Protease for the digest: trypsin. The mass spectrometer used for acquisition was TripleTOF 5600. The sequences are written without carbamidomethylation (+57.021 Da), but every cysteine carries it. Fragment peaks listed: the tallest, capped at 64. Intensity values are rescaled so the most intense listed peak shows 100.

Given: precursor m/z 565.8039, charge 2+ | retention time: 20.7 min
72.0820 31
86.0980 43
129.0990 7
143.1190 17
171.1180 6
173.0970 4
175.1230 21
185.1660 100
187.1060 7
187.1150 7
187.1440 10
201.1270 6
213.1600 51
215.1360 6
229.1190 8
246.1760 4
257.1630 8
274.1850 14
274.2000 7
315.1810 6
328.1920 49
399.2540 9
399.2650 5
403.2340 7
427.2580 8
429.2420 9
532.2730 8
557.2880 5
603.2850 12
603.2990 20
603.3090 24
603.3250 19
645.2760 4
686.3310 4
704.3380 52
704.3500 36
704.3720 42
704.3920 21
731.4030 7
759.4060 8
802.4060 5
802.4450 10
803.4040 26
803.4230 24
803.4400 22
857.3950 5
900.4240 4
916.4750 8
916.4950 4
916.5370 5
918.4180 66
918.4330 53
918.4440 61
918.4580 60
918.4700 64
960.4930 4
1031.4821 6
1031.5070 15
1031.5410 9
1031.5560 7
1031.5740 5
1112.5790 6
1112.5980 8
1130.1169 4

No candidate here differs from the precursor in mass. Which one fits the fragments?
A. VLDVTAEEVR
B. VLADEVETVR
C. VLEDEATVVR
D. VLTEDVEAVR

Option A.

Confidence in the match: high, 99%
Matched peaks: 72.0820 imm V, 86.0980 imm L/I, 185.1660 a2, 213.1600 b2, 257.1630 y2-NH3, 274.1850 y2, 328.1920 b3, 403.2340 y3, 427.2580 b4, 532.2730 y4, 557.2880 prec-NH3^2, 603.3090 y5, 704.3500 y6, 803.4230 y7, 918.4580 y8, 1031.5410 y9